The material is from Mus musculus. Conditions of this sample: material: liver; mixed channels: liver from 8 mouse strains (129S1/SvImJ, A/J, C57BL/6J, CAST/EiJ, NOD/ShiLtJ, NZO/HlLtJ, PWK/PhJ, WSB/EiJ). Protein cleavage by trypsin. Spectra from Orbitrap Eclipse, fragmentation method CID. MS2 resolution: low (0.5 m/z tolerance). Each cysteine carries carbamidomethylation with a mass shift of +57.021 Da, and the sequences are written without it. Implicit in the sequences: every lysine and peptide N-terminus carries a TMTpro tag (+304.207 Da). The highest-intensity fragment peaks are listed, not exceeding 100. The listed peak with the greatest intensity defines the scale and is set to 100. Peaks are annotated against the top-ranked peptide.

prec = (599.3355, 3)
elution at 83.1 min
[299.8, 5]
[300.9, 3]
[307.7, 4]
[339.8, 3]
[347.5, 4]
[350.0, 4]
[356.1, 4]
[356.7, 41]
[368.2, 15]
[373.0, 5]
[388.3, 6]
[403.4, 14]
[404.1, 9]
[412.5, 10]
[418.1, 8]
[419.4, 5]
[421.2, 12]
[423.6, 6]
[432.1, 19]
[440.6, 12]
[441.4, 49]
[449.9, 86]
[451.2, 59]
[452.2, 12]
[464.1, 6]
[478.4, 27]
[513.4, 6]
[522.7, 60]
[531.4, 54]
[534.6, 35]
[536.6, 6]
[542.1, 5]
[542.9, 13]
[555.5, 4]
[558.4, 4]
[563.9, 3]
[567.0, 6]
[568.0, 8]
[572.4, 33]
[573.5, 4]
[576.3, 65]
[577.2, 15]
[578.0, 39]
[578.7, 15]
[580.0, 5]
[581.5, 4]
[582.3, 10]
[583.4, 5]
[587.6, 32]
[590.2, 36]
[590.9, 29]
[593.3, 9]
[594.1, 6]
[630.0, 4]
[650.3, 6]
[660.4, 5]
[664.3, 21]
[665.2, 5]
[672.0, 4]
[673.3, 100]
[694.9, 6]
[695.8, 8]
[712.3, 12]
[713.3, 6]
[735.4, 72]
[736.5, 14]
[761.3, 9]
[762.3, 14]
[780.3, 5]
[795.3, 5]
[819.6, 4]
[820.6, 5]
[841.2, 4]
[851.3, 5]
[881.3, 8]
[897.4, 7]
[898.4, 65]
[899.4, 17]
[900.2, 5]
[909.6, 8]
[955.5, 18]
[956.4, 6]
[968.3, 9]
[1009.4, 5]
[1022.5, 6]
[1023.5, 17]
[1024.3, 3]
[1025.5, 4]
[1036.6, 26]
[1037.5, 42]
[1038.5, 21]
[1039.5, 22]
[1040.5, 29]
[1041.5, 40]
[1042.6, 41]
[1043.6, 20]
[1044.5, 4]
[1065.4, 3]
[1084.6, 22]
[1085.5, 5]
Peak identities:
- 451.2: y1
- 712.3: y3
- 356.7: y3++
- 421.2: y4++
- 531.4: y6++
- 664.3: b3
- 735.4: b4
- 955.5: b6
- 478.4: b6++
- 1084.6: b7
- 542.9: b7++
- 590.9: b8-H2O++
- 449.9: b5++ or y5++
- 673.3: b9++ or y9++
- 898.4: b5 or y5
- 593.3: p-H2O+++
- 665.2: b3 isotope
- 713.3: y3 isotope
- 736.5: b4 isotope
- 956.4: b6 isotope
- 1085.5: b7 isotope
Best match: FIVAYGENM[Oxidation]K
Chance of being right: 99%
PTMs: oxidation on M9
Formula: C70[13C]14H132N14[15N]4O22S
Intensity explained: 40%
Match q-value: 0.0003